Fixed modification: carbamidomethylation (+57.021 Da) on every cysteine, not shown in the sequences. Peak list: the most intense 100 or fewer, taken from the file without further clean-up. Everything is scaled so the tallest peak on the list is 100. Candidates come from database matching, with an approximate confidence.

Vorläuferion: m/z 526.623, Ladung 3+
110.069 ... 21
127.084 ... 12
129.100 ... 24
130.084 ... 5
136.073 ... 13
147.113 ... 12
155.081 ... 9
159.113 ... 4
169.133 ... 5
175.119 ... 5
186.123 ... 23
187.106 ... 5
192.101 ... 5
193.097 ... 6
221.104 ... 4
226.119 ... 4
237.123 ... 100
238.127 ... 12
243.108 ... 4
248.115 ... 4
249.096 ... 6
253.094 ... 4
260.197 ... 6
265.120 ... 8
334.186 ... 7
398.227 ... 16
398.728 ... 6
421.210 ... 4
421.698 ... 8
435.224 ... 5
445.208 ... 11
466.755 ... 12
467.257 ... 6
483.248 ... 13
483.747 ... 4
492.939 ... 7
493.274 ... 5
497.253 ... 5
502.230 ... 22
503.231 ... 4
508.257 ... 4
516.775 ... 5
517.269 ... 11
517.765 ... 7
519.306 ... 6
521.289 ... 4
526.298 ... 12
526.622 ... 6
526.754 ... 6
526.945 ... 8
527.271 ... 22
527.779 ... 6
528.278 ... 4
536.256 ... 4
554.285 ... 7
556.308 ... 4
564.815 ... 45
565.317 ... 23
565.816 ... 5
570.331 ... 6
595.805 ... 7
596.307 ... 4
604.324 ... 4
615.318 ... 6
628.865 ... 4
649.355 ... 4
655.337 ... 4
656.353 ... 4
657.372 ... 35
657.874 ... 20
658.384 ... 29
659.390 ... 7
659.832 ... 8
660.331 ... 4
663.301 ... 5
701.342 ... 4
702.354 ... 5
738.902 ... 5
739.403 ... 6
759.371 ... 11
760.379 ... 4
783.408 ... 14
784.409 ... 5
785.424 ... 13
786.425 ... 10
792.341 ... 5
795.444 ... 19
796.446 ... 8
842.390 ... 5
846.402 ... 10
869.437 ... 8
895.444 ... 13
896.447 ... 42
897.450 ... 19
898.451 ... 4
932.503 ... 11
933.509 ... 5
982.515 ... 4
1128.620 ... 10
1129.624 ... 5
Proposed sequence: TYGKPVHHGVNQLK
Confidence: very high
PTMs: none | Chemical formula: C71H112N22O19 | Calculated monoisotopic mass: 1576.8474 Da | Explained intensity: 54% | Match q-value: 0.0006 | Neutral mass: 1576.847 Da | Order not fixed by the main ion series: P5-V6, G9-N11
Matched peaks: 110.069 -> H immonium | 130.084 -> y1-NH3 | 136.073 -> Y immonium | 147.113 -> y1 | 186.123 -> internal GK | 237.123 -> a2 | 238.127 -> a2 13C | 243.108 -> internal NQ | 260.197 -> y2 | 265.120 -> b2 | 334.186 -> internal PVH | 398.227 -> y7²⁺ | 398.728 -> y7²⁺ 13C | 466.755 -> y8²⁺ | 467.257 -> y8²⁺ 13C | 492.939 -> y13³⁺ | 493.274 -> y13³⁺ 13C | 526.622 -> p³⁺ | 556.308 -> y10-NH3²⁺ | 564.815 -> y10²⁺ | 565.317 -> y10²⁺ 13C | 565.816 -> y10²⁺ 13C2 | 595.805 -> b11²⁺ | 596.307 -> b11²⁺ 13C | 628.865 -> y11²⁺ | 657.372 -> y12²⁺ | 657.874 -> y12²⁺ 13C | 658.384 -> y6 | 659.390 -> y6 13C | 659.832 -> b12²⁺ | 660.331 -> b12²⁺ 13C | 738.902 -> y13²⁺ | 739.403 -> y13²⁺ 13C | 783.408 -> b7 | 784.409 -> b7 13C | 795.444 -> y7 | 796.446 -> y7 13C | 932.503 -> y8 | 933.509 -> y8 13C | 1128.620 -> y10 | 1129.624 -> y10 13C

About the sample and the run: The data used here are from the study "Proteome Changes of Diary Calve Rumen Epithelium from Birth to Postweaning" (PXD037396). Biological source: Bos taurus. Conditions of this sample: strain: Holstein; material: rumen epithelium. The protease here was trypsin. Fragmentation was carried out by HCD, with Q Exactive HF as the instrument.